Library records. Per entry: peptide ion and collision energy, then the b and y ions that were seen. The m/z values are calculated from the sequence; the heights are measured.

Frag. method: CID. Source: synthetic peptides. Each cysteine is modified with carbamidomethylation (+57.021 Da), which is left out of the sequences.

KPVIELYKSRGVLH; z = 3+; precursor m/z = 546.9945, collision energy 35
156.077=16 <y1+>
163.115=1 <b3++>
213.129=2 <y4++>
226.155=9 <b2+>
269.161=23 <y2+>
284.179=2 <b5++>
291.180=2 <y5++>
325.223=6 <b3+>
334.696=11 <y6++>
340.721=2 <b6++>
368.229=4 <y3+>
398.743=12 <y7++>
422.252=6 <b7++>
425.251=11 <y4+>
438.307=11 <b4+>
480.275=20 <y8++>
486.300=5 <b8++>
536.817=27 <y9++>
567.350=16 <b5+>
581.352=9 <y5+>
601.338=39 <y10++>
607.866=13 <b10++>
657.880=135 <y11++>
668.384=36 <y6+>
680.434=14 <b6+>
685.911=27 <b12++>
707.414=144 <y12++>
742.453=305 <b13++>
755.941=1000 <y13++>
796.479=15 <y7+>
843.497=13 <b7+>
959.542=11 <y8+>
971.592=2 <b8+>
1072.626=5 <y9+>
1201.669=4 <y10+>
1214.726=1 <b10+>
1271.747=1 <b11+>
1314.753=2 <y11+>

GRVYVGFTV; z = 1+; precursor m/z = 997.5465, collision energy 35
313.198=54 <b3+>
366.202=26 <y3+>
423.224=20 <y4+>
476.262=281 <b4+>
522.292=117 <y5+>
575.330=284 <b5+>
632.352=393 <b6+>
685.356=77 <y6+>
779.420=628 <b7+>
784.424=91 <y7+>
880.468=1000 <b8+>
940.525=123 <y8+>

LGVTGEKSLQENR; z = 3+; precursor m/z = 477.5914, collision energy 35
171.113=29 <b2+>
175.119=1 <y1+>
209.606=1 <y3++>
270.181=43 <b3+>
273.635=6 <y4++>
289.162=14 <y2+>
330.177=5 <y5++>
343.198=11 <b7++>
371.229=44 <b4+>
373.693=4 <y6++>
386.714=2 <b8++>
418.204=25 <y3+>
428.250=8 <b5+>
437.741=17 <y7++>
443.256=15 <b9++>
502.262=25 <y8++>
507.285=11 <b10++>
530.773=287 <y9++>
546.263=51 <y4+>
557.293=11 <b6+>
581.297=1000 <y10++>
628.828=1 <b12++>
630.831=338 <y11++>
659.341=423 <y12++>
659.347=423 <y5+>
685.388=4 <b7+>
746.379=7 <y6+>
772.420=7 <b8+>
874.474=2 <y7+>
885.504=5 <b9+>
1003.517=1 <y8+>
1013.563=1 <b10+>
1060.538=1 <y9+>

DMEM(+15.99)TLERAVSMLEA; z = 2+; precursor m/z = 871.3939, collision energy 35
332.182=39 <y3+>
376.117=3 <b3+>
463.222=18 <y4+>
503.255=4 <y9++>
523.153=8 <b4+>
547.236=7 <b9++>
550.254=71 <y5+>
596.770=12 <b10++>
610.321=10 <y11++>
624.200=18 <b5+>
640.286=28 <b11++>
649.323=33 <y6+>
683.839=42 <y12++>
705.807=202 <b12++>
720.360=85 <y7+>
737.284=22 <b6+>
748.360=60 <y13++>
762.349=229 <b13++>
813.880=149 <y14++>
826.870=1000 <b14++>
866.327=1 <b7+>
876.461=8 <y8+>
1005.503=33 <y9+>
1022.428=29 <b8+>
1093.465=45 <b9+>
1118.587=21 <y10+>
1192.534=256 <b10+>
1219.635=17 <y11+>
1279.566=52 <b11+>
1366.671=6 <y12+>
1410.606=122 <b12+>
1495.713=3 <y13+>
1523.690=51 <b13+>

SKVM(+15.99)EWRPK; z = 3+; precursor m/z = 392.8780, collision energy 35
147.113=20 <y1+>
158.105=6 <b3++>
200.637=13 <y3++>
216.134=167 <b2+>
231.623=11 <b4++>
244.166=74 <y2+>
293.677=834 <y4++>
296.144=11 <b5++>
315.203=51 <b3+>
358.198=77 <y5++>
400.267=120 <y3+>
431.716=216 <y6++>
462.238=28 <b4+>
467.234=157 <b7++>
481.250=1000 <y7++>
515.761=92 <b8++>
545.297=121 <y8++>
586.346=98 <y4+>
591.281=200 <b5+>
715.389=103 <y5+>
777.360=4 <b6+>
862.424=7 <y6+>
933.461=1 <b7+>

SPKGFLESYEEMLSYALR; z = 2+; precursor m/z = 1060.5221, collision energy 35
313.187=16 <b3+>
359.240=36 <y3+>
370.208=23 <b4+>
505.253=7 <b9++>
517.277=75 <b5+>
522.303=71 <y4+>
556.276=5 <y9++>
609.336=207 <y5+>
630.361=140 <b6+>
634.296=5 <b11++>
681.324=4 <y11++>
722.420=134 <y6+>
745.845=6 <y12++>
756.358=4 <b13++>
759.404=210 <b7+>
802.387=5 <y13++>
846.436=79 <b8+>
853.460=196 <y7+>
875.921=4 <y14++>
881.406=8 <b15++>
904.432=17 <y15++>
916.924=15 <b16++>
968.480=1000 <y16++>
973.466=17 <b17++>
982.503=232 <y8+>
1009.499=126 <b9+>
1017.006=186 <y17++>
1111.545=276 <y9+>
1138.542=98 <b10+>
1267.584=84 <b11+>
1274.609=268 <y10+>
1361.641=688 <y11+>
1398.625=75 <b12+>
1490.683=472 <y12+>
1511.709=128 <b13+>
1598.741=37 <b14+>
1603.767=295 <y13+>
1750.836=95 <y14+>
1761.804=42 <b15+>
1807.857=341 <y15+>
1832.841=18 <b16+>
1935.952=30 <y16+>
1945.925=34 <b17+>

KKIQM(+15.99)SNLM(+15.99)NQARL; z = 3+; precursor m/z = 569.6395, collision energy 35
180.124=28 <y3++>
244.153=31 <y4++>
257.197=37 <b2+>
288.203=115 <y2+>
301.174=35 <y5++>
323.191=30 <b5++>
359.240=302 <y3+>
370.281=115 <b3+>
374.692=145 <y6++>
423.729=128 <b7++>
431.234=349 <y7++>
480.271=319 <b8++>
487.299=322 <y4+>
488.256=172 <y8++>
498.340=135 <b4+>
531.772=454 <y9++>
553.788=260 <b9++>
601.342=1000 <y5+>
605.289=73 <y10++>
610.810=230 <b10++>
645.375=80 <b5+>
669.319=128 <y11++>
674.839=256 <b11++>
710.358=59 <b12++>
725.861=124 <y12++>
732.407=90 <b6+>
748.377=659 <y6+>
788.408=241 <b13++>
789.908=335 <y13++>
846.450=165 <b7+>
861.461=166 <y7+>
959.534=81 <b8+>
975.504=38 <y8+>
1062.536=19 <y9+>
1106.570=8 <b9+>
1209.571=5 <y10+>

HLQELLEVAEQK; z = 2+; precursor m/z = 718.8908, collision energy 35
251.150=400 <b2+>
275.171=80 <y2+>
352.185=5 <y6++>
367.713=18 <b6++>
379.209=56 <b3+>
404.214=70 <y3+>
432.235=22 <b7++>
465.269=5 <y8++>
475.251=256 <y4+>
481.769=47 <b8++>
508.251=138 <b4+>
517.287=46 <b9++>
574.320=267 <y5+>
581.809=20 <b10++>
593.819=54 <y10++>
621.336=216 <b5+>
645.838=41 <b11++>
650.361=34 <y11++>
703.362=268 <y6+>
734.420=168 <b6+>
816.446=281 <y7+>
863.462=360 <b7+>
929.530=288 <y8+>
962.531=346 <b8+>
1033.568=244 <b9+>
1058.573=362 <y9+>
1162.610=310 <b10+>
1186.631=1000 <y10+>
1290.669=93 <b11+>
1299.715=234 <y11+>

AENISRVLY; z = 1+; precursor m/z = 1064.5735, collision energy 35
315.130=33 <b3+>
394.234=9 <y3+>
428.214=53 <b4+>
515.246=23 <b5+>
550.335=32 <y4+>
637.367=89 <y5+>
671.347=360 <b6+>
750.451=76 <y6+>
770.416=167 <b7+>
864.494=1000 <y7+>
883.500=425 <b8+>
993.536=7 <y8+>

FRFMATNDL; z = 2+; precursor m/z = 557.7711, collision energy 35
247.129=122 <y2+>
304.177=135 <b2+>
327.165=17 <b5++>
361.172=117 <y3+>
377.689=7 <b6++>
434.710=17 <b7++>
451.245=59 <b3+>
462.219=291 <y4+>
484.237=221 <y8++>
492.224=1000 <b8++>
533.257=265 <y5+>
582.286=377 <b4+>
653.323=468 <b5+>
664.297=26 <y6+>
754.370=327 <b6+>
811.365=145 <y7+>
868.413=218 <b7+>
967.467=10 <y8+>
983.440=201 <b8+>

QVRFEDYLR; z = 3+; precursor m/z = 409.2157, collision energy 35
144.605=9 <y2++>
175.119=479 <y1+>
226.137=152 <y3++>
228.134=174 <b2+>
266.156=68 <b4++>
283.650=197 <y4++>
288.203=771 <y2+>
330.677=221 <b5++>
348.172=83 <y5++>
384.235=88 <b3+>
388.190=211 <b6++>
421.706=20 <y6++>
451.266=689 <y3+>
499.756=1000 <y7++>
526.264=75 <b8++>
531.304=82 <b4+>
549.291=216 <y8++>
566.293=758 <y4+>
660.346=56 <b5+>
695.336=31 <y5+>
775.373=9 <b6+>
842.404=4 <y6+>
938.437=7 <b7+>

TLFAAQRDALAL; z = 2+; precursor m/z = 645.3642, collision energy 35
203.139=51 <y2+>
215.139=9 <b2+>
316.223=32 <y3+>
362.207=17 <b3+>
387.260=9 <y4+>
429.246=2 <y8++>
433.245=22 <b4+>
452.238=5 <b8++>
464.764=3 <y9++>
487.756=86 <b9++>
502.287=11 <y5+>
504.282=17 <b5+>
538.298=124 <y10++>
544.298=423 <b10++>
579.817=1000 <b11++>
594.840=1 <y11++>
632.340=14 <b6+>
658.388=38 <y6+>
786.447=43 <y7+>
788.441=38 <b7+>
857.484=50 <y8+>
903.468=20 <b8+>
928.521=42 <y9+>
974.505=141 <b9+>
1075.589=42 <y10+>
1087.589=306 <b10+>
1158.627=31 <b11+>